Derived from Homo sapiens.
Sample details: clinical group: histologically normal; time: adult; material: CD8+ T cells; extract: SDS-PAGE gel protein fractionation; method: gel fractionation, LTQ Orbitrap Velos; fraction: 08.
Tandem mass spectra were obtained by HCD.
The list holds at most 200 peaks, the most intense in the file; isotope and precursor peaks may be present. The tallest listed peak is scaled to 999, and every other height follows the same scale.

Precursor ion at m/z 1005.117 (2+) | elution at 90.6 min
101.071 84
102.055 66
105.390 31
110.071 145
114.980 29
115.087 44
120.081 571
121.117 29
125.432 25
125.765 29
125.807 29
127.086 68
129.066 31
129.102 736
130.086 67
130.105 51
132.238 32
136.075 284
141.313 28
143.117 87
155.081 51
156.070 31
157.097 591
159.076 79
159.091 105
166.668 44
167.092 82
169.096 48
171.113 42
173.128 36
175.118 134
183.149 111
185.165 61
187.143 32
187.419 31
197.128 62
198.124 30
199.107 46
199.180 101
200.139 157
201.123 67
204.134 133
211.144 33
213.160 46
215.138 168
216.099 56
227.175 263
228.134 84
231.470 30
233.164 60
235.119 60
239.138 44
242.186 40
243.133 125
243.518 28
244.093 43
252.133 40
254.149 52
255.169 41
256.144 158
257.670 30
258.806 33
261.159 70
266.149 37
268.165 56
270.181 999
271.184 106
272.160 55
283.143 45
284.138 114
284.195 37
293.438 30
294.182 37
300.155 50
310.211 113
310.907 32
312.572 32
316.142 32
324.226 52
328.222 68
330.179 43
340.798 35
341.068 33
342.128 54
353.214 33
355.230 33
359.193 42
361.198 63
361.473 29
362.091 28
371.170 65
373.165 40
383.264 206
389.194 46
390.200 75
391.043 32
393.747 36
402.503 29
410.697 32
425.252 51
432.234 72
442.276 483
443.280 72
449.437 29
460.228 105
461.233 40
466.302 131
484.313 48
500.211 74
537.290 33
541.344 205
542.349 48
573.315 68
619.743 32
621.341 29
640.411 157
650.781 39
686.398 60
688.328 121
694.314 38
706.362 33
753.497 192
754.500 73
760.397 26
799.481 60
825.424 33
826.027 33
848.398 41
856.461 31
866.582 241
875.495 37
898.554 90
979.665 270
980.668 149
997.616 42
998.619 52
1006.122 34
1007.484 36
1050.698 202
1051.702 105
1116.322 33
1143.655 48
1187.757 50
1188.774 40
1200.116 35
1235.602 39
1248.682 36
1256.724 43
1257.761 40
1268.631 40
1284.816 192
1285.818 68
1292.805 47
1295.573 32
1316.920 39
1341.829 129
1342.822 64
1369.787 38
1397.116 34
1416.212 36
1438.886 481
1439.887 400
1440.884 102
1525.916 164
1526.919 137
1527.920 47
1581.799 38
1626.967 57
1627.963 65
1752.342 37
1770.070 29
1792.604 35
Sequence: (carb)-ILLTSPGPHALLLVVPLGR
Probability correct: 99%
Modified residues: carbamylation on the N-terminus; Elemental formula: C94H161N25O23; Matched intensity: 60%; Bond coverage: 16 of 18; Protein's organism: Homo sapiens
What each peak is: imm H = 110.071, int. PG-CO = 127.086, a1 = 129.102, a1 13C = 130.105, int. LG-CO = 143.117, int. PG = 155.081, b1 = 157.097, int. LG = 171.113, y1 = 175.118, int. PL-CO = 183.149, int. LV-CO = 185.165, int. LT-CO = 187.143, int. VP = 197.128, int. LL-CO = 199.180, int. PL = 211.144, int. LV = 213.160, int. LT = 215.138, int. LL = 227.175, int. PH = 235.119, a2 = 242.186, int. PGP = 252.133, int. PLG = 268.165, b2 = 270.181, b2 13C = 271.184, int. VPL = 310.211, int. LLT = 328.222, b3 = 383.264, int. PGPH = 389.194, y4-NH3 = 425.252, y4 = 442.276, y4 13C = 443.280, int. PGPHA = 460.228, int. PGPHA 13C = 461.233, b4-H2O = 466.302, b4 = 484.313, y5 = 541.344, y5 13C = 542.349, int. PGPHAL = 573.315, y6 = 640.411, y7 = 753.497, y7 13C = 754.500, y8 = 866.582, y9 = 979.665, y9 13C = 980.668, y10 = 1050.698, y10 13C = 1051.702, b11 = 1143.655, y11 = 1187.757, b12 = 1256.724, y12 = 1284.816, y12 13C = 1285.818, y13 = 1341.829, y13 13C = 1342.822, y14 = 1438.886, y14 13C = 1439.887, y14 13C2 = 1440.884, y15 = 1525.916, y15 13C = 1526.919, y15 13C2 = 1527.920, y16 = 1626.967, y16 13C = 1627.963